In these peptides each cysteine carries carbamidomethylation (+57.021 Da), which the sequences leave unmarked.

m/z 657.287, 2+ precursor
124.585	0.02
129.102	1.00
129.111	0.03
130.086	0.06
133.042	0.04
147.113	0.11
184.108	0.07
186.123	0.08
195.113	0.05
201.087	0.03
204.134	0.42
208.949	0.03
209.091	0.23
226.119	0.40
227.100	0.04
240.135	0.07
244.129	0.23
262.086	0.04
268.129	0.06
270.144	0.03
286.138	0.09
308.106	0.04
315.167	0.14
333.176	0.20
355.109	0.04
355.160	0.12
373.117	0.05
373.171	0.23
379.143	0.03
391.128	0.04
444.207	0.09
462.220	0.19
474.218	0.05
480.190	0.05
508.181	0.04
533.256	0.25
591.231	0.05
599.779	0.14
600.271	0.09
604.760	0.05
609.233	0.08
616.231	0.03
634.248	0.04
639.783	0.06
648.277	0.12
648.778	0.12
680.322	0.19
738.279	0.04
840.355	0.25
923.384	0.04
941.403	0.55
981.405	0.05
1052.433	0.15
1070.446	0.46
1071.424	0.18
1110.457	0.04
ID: DKETCFAEEGK
Assignment confidence: confident, 99%
Modifications: only the fixed ones
Formula: C54H84N14O22S
Share of listed intensity explained: 81%
Bonds covered: 10 of 10
From protein: Albumin (ALB, P02768)
Organism: Homo sapiens
Precursor neutral mass: 1312.559 Da
Cleavage: one end was not made by the enzyme
Stretches of unproven order: none
Fragment annotation:
129.10,y1-H2O
130.09,y1-NH3
133.04,immonium C(cam)
147.11,y1
186.12,y2-H2O
201.09,internal AE
204.13,y2
226.12,b2-H2O
227.10,b2-NH3
244.13,b2
262.09,internal TC
308.11,internal CF
315.17,y3-H2O
333.18,y3
355.16,b3-H2O
373.12,internal ETC-H2O
373.17,b3
379.14,internal CFA
391.13,internal ETC
444.21,y4-H2O
462.22,y4
474.22,b4
480.19,internal TCFA
533.26,y5
599.78,y10++
634.25,b5
648.28,precursor-H2O++
648.78,precursor-NH3++
680.32,y6
840.36,y7
923.38,y8-H2O
941.40,y8
981.41,b8
1052.43,y9-H2O
1070.45,y9

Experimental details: In terms of species, the sample is from Homo sapiens. The digest was prepared with trypsin. Acquired on LTQ Orbitrap Elite with HCD.